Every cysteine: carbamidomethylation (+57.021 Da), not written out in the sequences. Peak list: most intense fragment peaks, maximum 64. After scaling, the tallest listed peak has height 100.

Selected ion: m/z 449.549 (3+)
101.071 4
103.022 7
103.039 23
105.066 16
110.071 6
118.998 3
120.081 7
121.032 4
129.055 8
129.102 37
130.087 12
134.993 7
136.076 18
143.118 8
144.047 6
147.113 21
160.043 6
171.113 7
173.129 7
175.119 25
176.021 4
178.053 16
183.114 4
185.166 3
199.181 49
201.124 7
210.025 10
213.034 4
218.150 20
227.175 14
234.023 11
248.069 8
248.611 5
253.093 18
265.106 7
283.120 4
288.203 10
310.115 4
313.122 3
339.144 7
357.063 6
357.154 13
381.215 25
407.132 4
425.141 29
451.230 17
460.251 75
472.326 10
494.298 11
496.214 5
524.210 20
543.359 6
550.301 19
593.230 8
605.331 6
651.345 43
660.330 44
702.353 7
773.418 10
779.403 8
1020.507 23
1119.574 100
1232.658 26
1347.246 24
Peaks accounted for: 147.113: y1; 218.150: y2; 381.215: y3; 494.298: y4; 253.093: b2; 310.115: b3; 425.141: b4; 524.210: b5; 129.102: y1-H2O; 130.087: y1-NH3; 201.124: y2-NH3; 605.331: y5-NH3; 1020.507: y9-NH3; 407.132: b4-H2O; 593.230: b6-H2O; 496.214: a5; 101.071: immonium Q; 110.071: immonium H; 136.076: immonium Y
Peptide matches:
1. DHGDVSNQLYAK, 99%
Mods: none
Monoisotopic mass: 1345.6262 Da
Intensity explained: 28%
Bond coverage: 8 of 11
Protein's organism: Saccharomyces cerevisiae
Measured neutral mass: 1345.625 Da

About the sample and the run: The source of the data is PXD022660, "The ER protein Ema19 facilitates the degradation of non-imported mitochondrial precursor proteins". The study covers Chlamydomonas reinhardtii and Saccharomyces cerevisiae. The sample: material: cell lysate; medium: full medium with 2% glucose; extract: GFP-Trap co-immunoprecipitation, on-bead tryptic digest. Cleavage enzyme: trypsin. MS instrument: Q Exactive HF. Note that fragments of known charge are reported as if singly charged.